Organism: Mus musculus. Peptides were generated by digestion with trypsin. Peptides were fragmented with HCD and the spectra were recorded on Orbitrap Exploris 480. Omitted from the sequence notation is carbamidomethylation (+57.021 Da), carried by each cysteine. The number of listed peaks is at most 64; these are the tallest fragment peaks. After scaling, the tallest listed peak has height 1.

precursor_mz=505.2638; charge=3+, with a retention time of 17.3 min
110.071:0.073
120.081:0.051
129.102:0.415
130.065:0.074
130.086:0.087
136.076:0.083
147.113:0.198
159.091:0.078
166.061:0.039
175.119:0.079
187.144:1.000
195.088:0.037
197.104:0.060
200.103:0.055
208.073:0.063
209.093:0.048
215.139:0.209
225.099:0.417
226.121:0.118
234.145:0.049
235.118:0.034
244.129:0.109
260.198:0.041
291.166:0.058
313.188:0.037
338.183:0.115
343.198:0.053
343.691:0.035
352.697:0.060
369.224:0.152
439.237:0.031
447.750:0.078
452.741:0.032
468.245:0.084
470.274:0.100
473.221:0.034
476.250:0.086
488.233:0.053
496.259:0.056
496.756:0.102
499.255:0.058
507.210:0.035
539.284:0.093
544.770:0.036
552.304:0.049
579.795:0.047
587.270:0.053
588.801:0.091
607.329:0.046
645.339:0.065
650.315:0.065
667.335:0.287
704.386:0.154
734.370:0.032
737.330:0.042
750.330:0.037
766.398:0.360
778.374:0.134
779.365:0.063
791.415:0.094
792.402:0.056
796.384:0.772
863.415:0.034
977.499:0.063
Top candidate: SHIAQWSPHTPPR
Confidence: high, 90%
Modifications: none
Chemical formula: C68H100N22O18
Explained intensity: 26%
Bond coverage: 10 of 12
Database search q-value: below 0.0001
From protein: Interleukin-6 receptor subunit beta (Il6st, Q00560)
Order not shown by the fragments: A4-Q5
What each peak is:
ion	m/z
Imm-H	110.071
Imm-W	159.091
y1+	175.119
a2+	197.104
b2+	225.099
internal IAQ	313.188
b3+	338.183
y6-H2O++	343.691
y6++	352.697
y3+	369.224
y4+	470.274
y12+++	476.250
precursor-H2O+++	499.255
y9-NH3++	544.770
y10-H2O++	579.795
y10++	588.801
y5+	607.329
y11++	645.339
y6+	704.386
y7+	791.415
y8+	977.499
Likely interfering peptide: DKVDEYIK (2+, m/z 505.26): y1+ 147.113, b2+ 244.129, y2+ 260.198, b3+ 343.198, y4+ 552.304, b5+ 587.270, y5+ 667.335, b6+ 750.330, y6+ 766.398, b7+ 863.415